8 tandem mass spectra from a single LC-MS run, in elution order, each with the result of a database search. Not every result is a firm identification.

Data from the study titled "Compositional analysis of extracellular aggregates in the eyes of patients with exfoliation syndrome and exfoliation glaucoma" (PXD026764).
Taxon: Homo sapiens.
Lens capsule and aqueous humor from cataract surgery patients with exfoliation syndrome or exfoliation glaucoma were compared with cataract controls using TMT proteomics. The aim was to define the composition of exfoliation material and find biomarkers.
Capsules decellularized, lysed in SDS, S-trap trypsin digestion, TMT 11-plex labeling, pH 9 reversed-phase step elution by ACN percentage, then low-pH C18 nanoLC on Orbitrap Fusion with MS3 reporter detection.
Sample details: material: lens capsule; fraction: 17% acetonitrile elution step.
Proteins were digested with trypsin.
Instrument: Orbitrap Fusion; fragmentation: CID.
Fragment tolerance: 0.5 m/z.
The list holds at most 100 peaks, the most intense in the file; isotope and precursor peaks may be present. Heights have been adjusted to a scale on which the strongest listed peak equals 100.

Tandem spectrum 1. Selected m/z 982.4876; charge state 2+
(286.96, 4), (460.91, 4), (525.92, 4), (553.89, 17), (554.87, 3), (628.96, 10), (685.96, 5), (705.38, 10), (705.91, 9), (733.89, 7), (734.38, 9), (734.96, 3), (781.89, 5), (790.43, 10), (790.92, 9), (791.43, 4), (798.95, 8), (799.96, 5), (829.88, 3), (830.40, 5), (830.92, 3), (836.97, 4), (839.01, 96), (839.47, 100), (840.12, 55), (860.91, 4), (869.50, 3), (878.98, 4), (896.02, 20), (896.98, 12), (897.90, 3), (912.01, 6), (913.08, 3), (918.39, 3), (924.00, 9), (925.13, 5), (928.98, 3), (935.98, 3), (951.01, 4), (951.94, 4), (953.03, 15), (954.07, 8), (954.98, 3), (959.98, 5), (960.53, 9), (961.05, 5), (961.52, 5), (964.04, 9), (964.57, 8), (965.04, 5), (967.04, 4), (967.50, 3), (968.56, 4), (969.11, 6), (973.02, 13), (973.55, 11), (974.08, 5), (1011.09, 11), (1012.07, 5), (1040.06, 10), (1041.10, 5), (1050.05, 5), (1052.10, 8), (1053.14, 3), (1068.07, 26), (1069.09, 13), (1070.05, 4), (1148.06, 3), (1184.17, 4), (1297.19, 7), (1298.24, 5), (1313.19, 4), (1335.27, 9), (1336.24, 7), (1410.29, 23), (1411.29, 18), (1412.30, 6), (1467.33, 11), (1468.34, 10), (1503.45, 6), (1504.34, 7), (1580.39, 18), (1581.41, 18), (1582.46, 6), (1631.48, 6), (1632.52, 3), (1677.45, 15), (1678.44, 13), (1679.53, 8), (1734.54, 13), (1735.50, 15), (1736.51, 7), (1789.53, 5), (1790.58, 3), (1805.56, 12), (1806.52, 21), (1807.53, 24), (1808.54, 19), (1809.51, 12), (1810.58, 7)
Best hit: (tmt)-GPP(ox)GP(ox)P(ox)GSSGPP(ox)GPAGATGR, probability 85%; none of these, probability 15%
Modifications: a TMT 6/10/11-plex tag on the N-terminus, oxidation on P3, oxidation on P5, oxidation on P6 and oxidation on P12; Precursor error: +0.4 ppm; Cleavages seen: 16 of 19; Observed mass: 1962.961 Da
Assignments: b1 (286.96) | y5 (460.91) | a4 (525.92) | b4 (553.89) | b4 13C (554.87) | y7 (628.96) | y8 (685.96) | y16²⁺ (705.38) | y18²⁺ (790.43) | y9 (798.95) | y9 13C (799.96) | b7 (836.97) | y19²⁺ (839.47) | y10-NH3 (878.98) | y10 or a8 (896.02) | b8 (924.00) | b8 13C (925.13) | y11 (953.03) | y11 13C (954.07) | prec-H2O²⁺ (973.02) | b9 (1011.09) | b9 13C (1012.07) | y12 (1040.06) | y12 13C (1041.10) | b10-H2O (1050.05) | b10 (1068.07) | b10 13C (1069.09) | y14 (1184.17) | y15 (1297.19) | y15 13C (1298.24) | b13 (1335.27) | b13 13C (1336.24) | y16 (1410.29) | y16 13C (1411.29) | y17 (1467.33) | y17 13C (1468.34) | b15 (1503.45) | b15 13C (1504.34) | y18 (1580.39) | y18 13C (1581.41) | b17 (1631.48) | b17 13C (1632.52) | y19 (1677.45) | y19 13C (1678.44) | b19 (1789.53) | b19 13C (1790.58)

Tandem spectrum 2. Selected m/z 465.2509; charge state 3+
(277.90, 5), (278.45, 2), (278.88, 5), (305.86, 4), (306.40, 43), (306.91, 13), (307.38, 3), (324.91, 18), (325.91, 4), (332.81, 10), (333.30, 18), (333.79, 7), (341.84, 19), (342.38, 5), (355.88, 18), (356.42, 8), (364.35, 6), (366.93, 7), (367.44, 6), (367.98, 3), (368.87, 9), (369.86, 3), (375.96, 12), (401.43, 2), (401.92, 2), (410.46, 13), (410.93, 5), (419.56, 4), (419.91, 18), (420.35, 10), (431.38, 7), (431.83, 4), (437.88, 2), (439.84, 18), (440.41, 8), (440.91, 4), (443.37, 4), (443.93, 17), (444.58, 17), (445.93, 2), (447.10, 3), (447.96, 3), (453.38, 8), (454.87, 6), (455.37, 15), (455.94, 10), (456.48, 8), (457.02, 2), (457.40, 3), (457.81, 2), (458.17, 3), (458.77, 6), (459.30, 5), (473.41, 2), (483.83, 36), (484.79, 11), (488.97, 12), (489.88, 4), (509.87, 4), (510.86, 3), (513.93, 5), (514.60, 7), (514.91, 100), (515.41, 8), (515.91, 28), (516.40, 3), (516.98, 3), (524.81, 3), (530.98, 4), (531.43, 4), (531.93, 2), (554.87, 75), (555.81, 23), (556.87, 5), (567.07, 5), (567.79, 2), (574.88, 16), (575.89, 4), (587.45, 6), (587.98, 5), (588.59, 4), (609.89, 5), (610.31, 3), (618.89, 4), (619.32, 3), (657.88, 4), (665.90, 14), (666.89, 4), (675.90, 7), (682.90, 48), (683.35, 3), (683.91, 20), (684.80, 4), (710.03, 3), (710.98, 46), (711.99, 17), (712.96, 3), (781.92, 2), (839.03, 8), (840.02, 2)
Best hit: (tmt)-N(deam)GLPVQADGHR, probability 90%
Modifications: a TMT 6/10/11-plex tag on the N-terminus and deamidation on N1; Precursor error: -0.3 ppm; Cleavages seen: 7 of 10; Observed mass: 1392.731 Da
Assignments: b4²⁺ (306.40) | y6²⁺ (341.84) | b5²⁺ (355.88) | y3 (368.87) | y3 13C (369.86) | b2 (401.92) | b6²⁺ (419.91) | y8²⁺ (439.84) | b7²⁺ (455.37) | y4 (483.83) | y4 13C (484.79) | b3 (514.91) | y5 (554.87) | y5 13C (555.81) | y6 (682.90) | b5 (710.98) | b5 13C (711.99)

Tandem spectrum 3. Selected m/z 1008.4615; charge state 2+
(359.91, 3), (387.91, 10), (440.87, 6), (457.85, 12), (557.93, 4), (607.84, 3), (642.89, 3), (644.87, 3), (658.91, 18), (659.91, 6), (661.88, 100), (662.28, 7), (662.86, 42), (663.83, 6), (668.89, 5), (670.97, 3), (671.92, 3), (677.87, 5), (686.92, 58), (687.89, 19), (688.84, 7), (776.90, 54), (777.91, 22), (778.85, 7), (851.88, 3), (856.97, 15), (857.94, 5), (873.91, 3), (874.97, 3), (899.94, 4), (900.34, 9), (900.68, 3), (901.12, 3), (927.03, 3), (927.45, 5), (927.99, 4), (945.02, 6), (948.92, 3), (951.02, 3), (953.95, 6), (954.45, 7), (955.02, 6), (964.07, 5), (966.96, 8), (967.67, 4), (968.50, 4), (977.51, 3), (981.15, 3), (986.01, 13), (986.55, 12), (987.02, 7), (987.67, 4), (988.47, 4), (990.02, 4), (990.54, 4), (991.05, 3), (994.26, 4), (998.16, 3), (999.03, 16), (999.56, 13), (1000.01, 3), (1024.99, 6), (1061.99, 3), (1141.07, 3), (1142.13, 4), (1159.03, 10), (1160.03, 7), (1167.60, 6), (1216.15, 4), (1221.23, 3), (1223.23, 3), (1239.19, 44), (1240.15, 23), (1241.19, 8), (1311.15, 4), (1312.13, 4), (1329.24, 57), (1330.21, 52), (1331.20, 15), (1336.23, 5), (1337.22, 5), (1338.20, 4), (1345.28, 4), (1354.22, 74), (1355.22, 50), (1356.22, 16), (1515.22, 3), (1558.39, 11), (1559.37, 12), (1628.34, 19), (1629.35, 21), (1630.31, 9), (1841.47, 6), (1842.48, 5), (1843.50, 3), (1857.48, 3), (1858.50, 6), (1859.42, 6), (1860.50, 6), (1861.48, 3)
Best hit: (tmt)-GTP(ox)GEP(ox)GPP(ox)GDDGFPGER, probability 85%; none of these, probability 15%
Modifications: a TMT 6/10/11-plex tag on the N-terminus, oxidation on P3, oxidation on P6 and oxidation on P9; Precursor error: +0.7 ppm; Cleavages seen: 10 of 17; Observed mass: 2014.908 Da
Assignments: a2 (359.91) | b2 (387.91) | y4-NH3 (440.87) | y4 (457.85) | b4 (557.93) | y6-NH3 (644.87) | a5 (658.91) | y6 (661.88) | b5 (686.92) | b5 13C (687.89) | y7 (776.90) | y7 13C (777.91) | b7 (856.97) | b7 13C (857.94) | prec-H2O²⁺ (999.03) | y11-H2O (1141.07) | y11-NH3 (1142.13) | y11 (1159.03) | y11 13C (1160.03) | y12 (1216.15) | b11-H2O (1221.23) | b11 (1239.19) | b11 13C (1240.15) | y13-H2O (1311.15) | y13-NH3 (1312.13) | y13 (1329.24) | y13 13C (1330.21) | b12-H2O (1336.23) | b12 (1354.22) | b12 13C (1355.22) | y15 (1515.22) | b14 (1558.39) | b14 13C (1559.37) | y16 (1628.34) | y16 13C (1629.35) | b17 (1841.47) | b17 13C (1842.48)

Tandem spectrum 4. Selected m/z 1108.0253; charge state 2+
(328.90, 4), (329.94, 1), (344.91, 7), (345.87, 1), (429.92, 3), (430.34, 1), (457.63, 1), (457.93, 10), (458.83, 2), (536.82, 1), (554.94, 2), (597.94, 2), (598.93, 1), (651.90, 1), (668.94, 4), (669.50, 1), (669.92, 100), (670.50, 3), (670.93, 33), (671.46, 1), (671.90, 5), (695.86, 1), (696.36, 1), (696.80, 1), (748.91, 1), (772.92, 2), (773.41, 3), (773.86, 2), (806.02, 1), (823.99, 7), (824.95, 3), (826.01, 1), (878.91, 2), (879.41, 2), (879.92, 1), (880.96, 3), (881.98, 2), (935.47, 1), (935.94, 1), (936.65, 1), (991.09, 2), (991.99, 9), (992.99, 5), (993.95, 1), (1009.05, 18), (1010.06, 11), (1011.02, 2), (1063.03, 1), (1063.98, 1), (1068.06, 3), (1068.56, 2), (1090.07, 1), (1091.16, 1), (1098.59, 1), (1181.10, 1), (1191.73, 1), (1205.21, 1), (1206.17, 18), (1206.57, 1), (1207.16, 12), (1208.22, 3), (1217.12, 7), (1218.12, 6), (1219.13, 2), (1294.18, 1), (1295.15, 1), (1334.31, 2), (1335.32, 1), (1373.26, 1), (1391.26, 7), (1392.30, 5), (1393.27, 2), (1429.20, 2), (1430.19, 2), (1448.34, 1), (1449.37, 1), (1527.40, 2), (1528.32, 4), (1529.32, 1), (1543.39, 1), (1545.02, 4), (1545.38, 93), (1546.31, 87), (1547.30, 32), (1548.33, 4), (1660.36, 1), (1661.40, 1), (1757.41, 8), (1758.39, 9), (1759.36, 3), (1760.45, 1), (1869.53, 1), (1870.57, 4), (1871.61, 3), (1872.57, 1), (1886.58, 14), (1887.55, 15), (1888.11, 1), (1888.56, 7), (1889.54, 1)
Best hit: no reliable match
Observed mass: 2214.036 Da

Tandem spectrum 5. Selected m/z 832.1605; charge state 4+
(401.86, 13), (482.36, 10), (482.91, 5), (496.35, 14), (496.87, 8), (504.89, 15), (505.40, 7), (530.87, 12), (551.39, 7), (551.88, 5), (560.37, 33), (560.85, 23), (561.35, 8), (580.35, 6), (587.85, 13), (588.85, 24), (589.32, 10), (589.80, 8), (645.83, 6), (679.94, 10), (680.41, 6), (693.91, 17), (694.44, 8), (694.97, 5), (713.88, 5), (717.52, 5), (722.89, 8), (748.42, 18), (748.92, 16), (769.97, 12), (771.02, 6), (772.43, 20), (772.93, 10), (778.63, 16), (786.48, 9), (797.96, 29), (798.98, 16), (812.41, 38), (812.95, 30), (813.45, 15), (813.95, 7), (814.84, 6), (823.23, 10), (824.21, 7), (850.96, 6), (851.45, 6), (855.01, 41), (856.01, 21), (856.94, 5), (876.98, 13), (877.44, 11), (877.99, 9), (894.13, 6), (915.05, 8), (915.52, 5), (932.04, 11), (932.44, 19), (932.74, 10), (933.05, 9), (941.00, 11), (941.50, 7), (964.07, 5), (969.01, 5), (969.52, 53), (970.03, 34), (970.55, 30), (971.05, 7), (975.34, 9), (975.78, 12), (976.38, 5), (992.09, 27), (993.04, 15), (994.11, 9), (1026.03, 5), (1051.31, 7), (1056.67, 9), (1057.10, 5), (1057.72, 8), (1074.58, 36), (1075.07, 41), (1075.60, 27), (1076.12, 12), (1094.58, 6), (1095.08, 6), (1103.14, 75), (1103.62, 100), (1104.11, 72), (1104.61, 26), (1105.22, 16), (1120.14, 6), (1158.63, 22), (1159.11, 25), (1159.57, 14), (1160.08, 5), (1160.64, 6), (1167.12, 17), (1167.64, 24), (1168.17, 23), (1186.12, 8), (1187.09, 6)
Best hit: (tmt)-GDEGPIGHQGPIGQEGAPGRP(ox)GSP(ox)GLP(ox)GMP(ox)GR, probability 30%; (tmt)-GDEGPIGHQGPIGQEGAP(ox)GRPGSP(ox)GLP(ox)GMP(ox)GR, probability 10%; (tmt)-GDEGPIGHQGPIGQEGAP(ox)GRP(ox)GSPGLP(ox)GMP(ox)GR, probability 5%; (tmt)-GDEGPIGHQGPIGQEGAPGRP(ox)GSP(ox)GLPGM(ox)P(ox)GR, probability 5%; none of these, probability 50%
These differ only in where the modification sits.
Observed mass: 3324.613 Da
Assignments (first sequence): b2 (401.86) | b3 (530.87) | b9²⁺ (560.37) | b4 (587.85) | y6 (645.83) | b6 or y8-H2O (797.96) | y17²⁺ (812.41) | b7 (855.01) | b7 13C (856.01) | y18²⁺ (877.44) | y20²⁺ (969.52) | b8 or b19²⁺ (992.09) | y22²⁺ (1075.07) | y23²⁺ (1103.62) | b9 (1120.14) | y24²⁺ (1167.64) | y12-H2O (1168.17) | y12 (1186.12) | y12 13C (1187.09)

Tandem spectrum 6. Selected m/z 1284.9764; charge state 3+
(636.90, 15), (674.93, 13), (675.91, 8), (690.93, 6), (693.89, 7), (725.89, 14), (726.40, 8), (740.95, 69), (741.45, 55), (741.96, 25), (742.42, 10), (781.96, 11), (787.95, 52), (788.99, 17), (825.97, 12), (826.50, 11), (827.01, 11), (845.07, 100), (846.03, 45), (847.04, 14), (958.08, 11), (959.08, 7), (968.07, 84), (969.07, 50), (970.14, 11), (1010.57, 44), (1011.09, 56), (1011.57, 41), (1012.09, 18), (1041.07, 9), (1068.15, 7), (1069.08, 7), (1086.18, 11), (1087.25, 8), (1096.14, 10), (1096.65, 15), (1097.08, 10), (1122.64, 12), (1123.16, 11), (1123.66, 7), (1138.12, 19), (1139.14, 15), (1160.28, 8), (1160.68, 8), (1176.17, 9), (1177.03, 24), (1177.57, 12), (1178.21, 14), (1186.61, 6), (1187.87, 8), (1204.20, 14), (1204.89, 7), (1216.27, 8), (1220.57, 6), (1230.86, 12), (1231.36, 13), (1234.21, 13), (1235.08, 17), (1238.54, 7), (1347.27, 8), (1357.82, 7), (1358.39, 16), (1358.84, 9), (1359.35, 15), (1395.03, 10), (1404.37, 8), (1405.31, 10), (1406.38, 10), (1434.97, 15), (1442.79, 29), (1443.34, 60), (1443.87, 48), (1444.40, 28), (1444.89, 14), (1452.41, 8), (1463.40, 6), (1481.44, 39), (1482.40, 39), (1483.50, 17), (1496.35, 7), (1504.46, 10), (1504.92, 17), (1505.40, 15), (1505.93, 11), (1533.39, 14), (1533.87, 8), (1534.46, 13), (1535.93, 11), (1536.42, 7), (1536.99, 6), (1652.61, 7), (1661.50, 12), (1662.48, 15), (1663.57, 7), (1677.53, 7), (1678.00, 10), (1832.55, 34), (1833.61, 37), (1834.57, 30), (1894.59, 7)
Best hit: (tmt)-GNVGPQGEP(ox)GPP(ox)GQQGNP(ox)GAQGLP(ox)GPQGAIGP(ox)P(ox)GEK(tmt), probability 30%; (tmt)-GNVGPQGEP(ox)GPP(ox)GQQGNP(ox)GAQGLPGP(ox)QGAIGP(ox)P(ox)GEK(tmt), probability 5%; none of these, probability 65%
These differ only in where the modification sits.
Observed mass: 3851.907 Da
Assignments (first sequence): b5-NH3 (636.90) | y4 (674.93) | y13²⁺ (740.95) | b6 (781.96) | y5 (787.95) | y5 13C (788.99) | y6 (845.07) | y6 13C (846.03) | y7 (958.08) | y7 13C (959.08) | b8 (968.07) | b8 13C (969.07) | y19²⁺ (1011.09) | y9-NH3 (1069.08) | y9 (1086.18) | y9 13C (1087.25) | y21²⁺ (1096.65) | b10 (1138.12) | b10 13C (1139.14) | y22²⁺ (1160.28) | y26²⁺ (1357.82) | b13 (1405.31) | b13 13C (1406.38) | y28²⁺ (1443.34) | y13-H2O (1463.40) | y13 (1481.44) | y13 13C (1482.40) | b30²⁺ (1504.92) | a14 (1505.40) | b14 (1533.39) | y30²⁺ (1535.93) | b15 (1661.50) | b15 13C (1662.48) | y33²⁺ (1677.53) | b17 (1832.55) | b17 13C (1833.61)

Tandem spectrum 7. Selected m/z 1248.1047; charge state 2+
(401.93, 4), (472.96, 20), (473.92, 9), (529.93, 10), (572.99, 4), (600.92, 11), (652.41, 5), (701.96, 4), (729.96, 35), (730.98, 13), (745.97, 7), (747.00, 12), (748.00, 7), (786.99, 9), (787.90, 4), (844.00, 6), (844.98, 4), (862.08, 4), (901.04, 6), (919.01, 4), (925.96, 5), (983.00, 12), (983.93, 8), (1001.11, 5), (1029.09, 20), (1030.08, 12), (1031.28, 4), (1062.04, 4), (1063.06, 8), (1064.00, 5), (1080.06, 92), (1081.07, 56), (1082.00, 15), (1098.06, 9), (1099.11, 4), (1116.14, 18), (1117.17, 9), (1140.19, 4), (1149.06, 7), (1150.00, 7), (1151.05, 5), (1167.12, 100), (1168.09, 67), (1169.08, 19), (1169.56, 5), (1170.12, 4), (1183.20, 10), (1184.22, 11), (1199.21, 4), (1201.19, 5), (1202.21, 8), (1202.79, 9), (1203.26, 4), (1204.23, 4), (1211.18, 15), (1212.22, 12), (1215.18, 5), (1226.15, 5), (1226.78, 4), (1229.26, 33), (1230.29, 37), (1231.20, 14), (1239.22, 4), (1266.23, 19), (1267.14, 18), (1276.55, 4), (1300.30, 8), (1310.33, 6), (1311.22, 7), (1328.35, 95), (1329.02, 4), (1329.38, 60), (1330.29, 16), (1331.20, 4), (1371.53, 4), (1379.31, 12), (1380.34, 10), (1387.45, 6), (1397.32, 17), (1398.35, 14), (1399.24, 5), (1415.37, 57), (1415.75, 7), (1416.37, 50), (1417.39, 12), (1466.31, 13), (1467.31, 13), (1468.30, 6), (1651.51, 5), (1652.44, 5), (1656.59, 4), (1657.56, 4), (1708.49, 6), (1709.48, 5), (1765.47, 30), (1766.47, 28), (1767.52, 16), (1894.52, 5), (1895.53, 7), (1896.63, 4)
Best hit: (tmt)-TAAGAEGGGQSLVSPGSC(cam)LEDFR, probability 99%
Modifications: a TMT 6/10/11-plex tag on the N-terminus and carbamidomethylation on C18; Precursor error: -0.5 ppm; Cleavages seen: 16 of 22; Observed mass: 2494.195 Da; Termini: one end was not made by the enzyme
Assignments: b2 (401.93) | b3 (472.96) | b4 (529.93) | a5 (572.99) | b5 (600.92) | a6 (701.96) | b6 (729.96) | b6 13C (730.98) | b7 (786.99) | b7 13C (787.90) | b8 (844.00) | b9 (901.04) | y7 (925.96) | y8 (983.00) | y8 13C (983.93) | a10 (1001.11) | b10 (1029.09) | b10 13C (1030.08) | y9-H2O (1062.04) | y9-NH3 (1063.06) | y9-NH3 13C (1064.00) | y9 (1080.06) | y9 13C (1081.07) | b11 (1116.14) | b11 13C (1117.17) | y10-H2O (1149.06) | y10 (1167.12) | y10 13C (1168.09) | b12-H2O (1211.18) | b12 (1229.26) | y11 (1266.23) | y11 13C (1267.14) | b13-H2O (1310.33) | b13 (1328.35) | y12 (1379.31) | y12 13C (1380.34) | a14 (1387.45) | b14-H2O (1397.32) | b14 (1415.37) | y13 (1466.31) | y13 13C (1467.31) | y15 (1651.51) | y15 13C (1652.44) | b17 (1656.59) | b17 13C (1657.56) | y16 (1708.49) | y16 13C (1709.48) | y17 (1765.47) | y17 13C (1766.47) | y18 (1894.52) | y18 13C (1895.53)

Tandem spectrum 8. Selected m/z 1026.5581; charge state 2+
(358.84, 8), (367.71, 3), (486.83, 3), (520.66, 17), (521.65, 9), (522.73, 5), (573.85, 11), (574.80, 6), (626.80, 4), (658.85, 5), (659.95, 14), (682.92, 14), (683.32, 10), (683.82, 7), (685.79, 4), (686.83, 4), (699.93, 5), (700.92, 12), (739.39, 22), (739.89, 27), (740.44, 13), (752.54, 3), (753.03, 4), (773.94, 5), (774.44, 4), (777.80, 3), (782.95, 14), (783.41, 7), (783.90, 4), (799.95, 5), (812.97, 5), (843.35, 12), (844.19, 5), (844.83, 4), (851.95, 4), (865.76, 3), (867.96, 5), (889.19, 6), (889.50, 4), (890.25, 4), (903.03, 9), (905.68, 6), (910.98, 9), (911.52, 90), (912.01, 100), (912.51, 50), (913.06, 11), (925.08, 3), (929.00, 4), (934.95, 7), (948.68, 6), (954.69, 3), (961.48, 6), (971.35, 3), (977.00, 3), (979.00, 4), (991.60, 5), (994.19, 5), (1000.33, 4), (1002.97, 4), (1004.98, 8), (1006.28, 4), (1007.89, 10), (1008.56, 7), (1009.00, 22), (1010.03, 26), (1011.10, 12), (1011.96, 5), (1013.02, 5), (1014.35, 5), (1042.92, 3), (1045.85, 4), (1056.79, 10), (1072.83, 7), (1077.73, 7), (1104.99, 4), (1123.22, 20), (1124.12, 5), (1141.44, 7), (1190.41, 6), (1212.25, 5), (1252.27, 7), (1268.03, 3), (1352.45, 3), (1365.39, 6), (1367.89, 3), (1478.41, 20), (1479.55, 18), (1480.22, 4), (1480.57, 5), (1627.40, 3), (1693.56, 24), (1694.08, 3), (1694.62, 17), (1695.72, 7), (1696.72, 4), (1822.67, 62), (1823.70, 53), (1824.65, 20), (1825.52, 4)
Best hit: (tmt)-GPTSEPLVIELISQEPN, probability 98%
Modifications: a TMT 6/10/11-plex tag on the N-terminus; Precursor error: +1.3 ppm; Cleavages seen: 8 of 16; Observed mass: 2051.102 Da; Termini: one end was not made by the enzyme
Assignments: y3 (358.84) | y4 (486.83) | y5 (573.85) | y5 13C (574.80) | b5-H2O (682.92) | b5 (700.92) | y7-NH3 (782.95) | y7 (799.95) | y8-NH3 (912.01) | y8 (929.00) | b9 (1123.22) | b9 13C (1124.12) | b10 (1252.27) | b11 (1365.39) | b12 (1478.41) | b12 13C (1479.55) | b14 (1693.56) | b15 (1822.67) | b15 13C (1823.70)